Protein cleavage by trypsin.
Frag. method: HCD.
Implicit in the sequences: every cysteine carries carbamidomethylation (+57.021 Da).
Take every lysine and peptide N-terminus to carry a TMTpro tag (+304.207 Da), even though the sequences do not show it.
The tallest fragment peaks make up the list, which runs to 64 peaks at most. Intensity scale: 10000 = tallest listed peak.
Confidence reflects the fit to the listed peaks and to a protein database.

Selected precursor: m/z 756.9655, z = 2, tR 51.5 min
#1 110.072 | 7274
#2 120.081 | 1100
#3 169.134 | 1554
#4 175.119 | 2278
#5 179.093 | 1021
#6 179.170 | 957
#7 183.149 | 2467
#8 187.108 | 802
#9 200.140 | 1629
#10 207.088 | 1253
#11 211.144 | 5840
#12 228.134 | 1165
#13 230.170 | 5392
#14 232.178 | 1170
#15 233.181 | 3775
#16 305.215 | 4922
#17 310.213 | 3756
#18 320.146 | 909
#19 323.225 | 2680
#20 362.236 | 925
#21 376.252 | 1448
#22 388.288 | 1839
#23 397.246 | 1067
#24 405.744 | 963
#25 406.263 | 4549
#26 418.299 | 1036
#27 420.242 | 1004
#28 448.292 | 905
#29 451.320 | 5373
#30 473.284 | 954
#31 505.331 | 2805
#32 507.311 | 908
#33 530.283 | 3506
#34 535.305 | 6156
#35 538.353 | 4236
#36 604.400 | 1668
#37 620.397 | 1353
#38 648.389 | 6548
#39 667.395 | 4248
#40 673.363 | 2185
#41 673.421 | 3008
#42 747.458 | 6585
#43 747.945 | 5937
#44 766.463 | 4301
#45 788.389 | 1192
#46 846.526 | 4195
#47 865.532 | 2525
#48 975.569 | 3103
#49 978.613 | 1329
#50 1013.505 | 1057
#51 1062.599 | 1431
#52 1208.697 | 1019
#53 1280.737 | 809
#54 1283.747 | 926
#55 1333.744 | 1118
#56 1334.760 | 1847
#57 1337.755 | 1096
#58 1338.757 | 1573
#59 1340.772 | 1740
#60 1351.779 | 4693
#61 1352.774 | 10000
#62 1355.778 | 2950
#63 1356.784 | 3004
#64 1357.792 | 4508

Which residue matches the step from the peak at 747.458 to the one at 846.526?
Between the peaks lies a gap of 99.068, matching valine (V), for which the residue mass is 99.068.

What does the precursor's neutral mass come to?
A neutral mass of 1511.916 Da follows from (m/z − 1.00728) × 2.

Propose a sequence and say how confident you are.
1) TEIVVESK	probable, 90%

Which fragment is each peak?
451.320 y1 | 538.353 y2 | 667.395 y3 | 766.463 y4 | 865.532 y5 | 978.613 y6 | 406.263 b1 | 535.305 b2 | 648.389 b3 | 747.458 b4 | 846.526 b5 | 975.569 b6 | 1062.599 b7 | 507.311 a2 | 620.397 a3 | 305.215 tag ion

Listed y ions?
y1, y2, y3, y4, y5 and y6.

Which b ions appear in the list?
b1, b2, b3, b4, b5, b6 and b7.

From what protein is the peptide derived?
Synemin (SYNM, O15061, Homo sapiens), residues 684 to 691.

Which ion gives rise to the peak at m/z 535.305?
The signal at m/z 535.305 is annotated b2: the first 2 residues (TE), charge 1+.